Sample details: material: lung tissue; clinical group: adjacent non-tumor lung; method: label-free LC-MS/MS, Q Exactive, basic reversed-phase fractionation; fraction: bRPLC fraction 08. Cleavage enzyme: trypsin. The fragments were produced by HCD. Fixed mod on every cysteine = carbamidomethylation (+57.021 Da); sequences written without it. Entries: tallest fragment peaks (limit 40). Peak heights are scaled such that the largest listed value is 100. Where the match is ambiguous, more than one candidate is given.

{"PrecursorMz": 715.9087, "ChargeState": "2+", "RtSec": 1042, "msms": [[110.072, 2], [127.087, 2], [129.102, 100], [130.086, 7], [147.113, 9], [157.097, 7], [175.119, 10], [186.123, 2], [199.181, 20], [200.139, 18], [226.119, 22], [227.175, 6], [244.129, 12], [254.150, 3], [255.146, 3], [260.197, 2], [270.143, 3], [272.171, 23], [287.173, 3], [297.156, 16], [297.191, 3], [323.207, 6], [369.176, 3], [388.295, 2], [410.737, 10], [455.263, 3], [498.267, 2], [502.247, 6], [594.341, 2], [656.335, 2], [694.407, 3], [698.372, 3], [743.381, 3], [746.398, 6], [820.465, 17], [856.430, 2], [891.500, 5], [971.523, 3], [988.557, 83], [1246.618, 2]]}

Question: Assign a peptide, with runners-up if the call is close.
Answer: (+43.01)-LSAKPAPPKPEPR
Estimated probability: 0.99

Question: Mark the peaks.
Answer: 129.102 a1 | 157.097 b1 | 175.119 y1 | 200.139 AK internal | 226.119 b2-H2O | 244.129 b2 | 255.146 y2-NH3 | 272.171 y2 | 287.173 a3 | 297.156 b3-H2O | 297.191 AKP internal | 323.207 PPK internal | 410.737 y7^2 | 498.267 y4 | 820.465 y7 | 891.500 y8 | 971.523 y9-NH3 | 988.557 y9

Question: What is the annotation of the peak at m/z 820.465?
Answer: m/z 820.465 is identified as y7, representing the last 7 residues (PPKPEPR), charge 1+.

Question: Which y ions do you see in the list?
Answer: y1, y2, y4, y7, y8 and y9.